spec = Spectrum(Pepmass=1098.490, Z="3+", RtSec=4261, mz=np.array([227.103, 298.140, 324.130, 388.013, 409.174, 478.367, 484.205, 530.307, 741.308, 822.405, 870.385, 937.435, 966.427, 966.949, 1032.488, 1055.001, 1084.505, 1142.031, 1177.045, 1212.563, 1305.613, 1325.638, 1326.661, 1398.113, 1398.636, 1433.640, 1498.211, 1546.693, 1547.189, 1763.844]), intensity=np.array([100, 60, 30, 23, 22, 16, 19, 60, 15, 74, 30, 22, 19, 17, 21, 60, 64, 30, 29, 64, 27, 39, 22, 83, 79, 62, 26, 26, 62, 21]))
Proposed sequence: AEPEAGEEQAGDDRDSGGPVLQFDYEAVANR selected as M+1 [0.90]
PTMs: none
Formula: C137H206N40O55
Calculated mass: 3291.4552 Da
Bonds covered: 11 of 30
Protein match: Ribosomal RNA processing protein 1 homolog A (RRP1, P56182)
Position in protein: 276-306
Species: Homo sapiens
Observed mass: 3292.448 Da (M+1 peak)
Stretches of unproven order: A1-E2, G6-D12, D13-V20, Y25-E26, A27-R31
Explained peaks: 530.307 [y5+], 822.405 [y7+], 937.435 [y8+], 1084.505 [y9+], 1212.563 [y10+], 1325.638 [y11+], 1055.001 [y19++], 1398.113 [y26++], 1433.640 [y27++], 1546.693 [y29++], 298.140 [b3+], 409.174 [b4-H2O+], 227.103 [EP internal], 484.205 [PEAGE internal], 1547.189 [y29++ M+1]

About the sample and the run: The material is from Homo sapiens. Sample conditions: strain: HBLAK; material: cultured cells; genotype: empty vector control; health: benign urothelial; medium: CnT-Prime epithelial culture medium. Digestion: trypsin. Peptides were fragmented with HCD and the spectra were recorded on Q Exactive.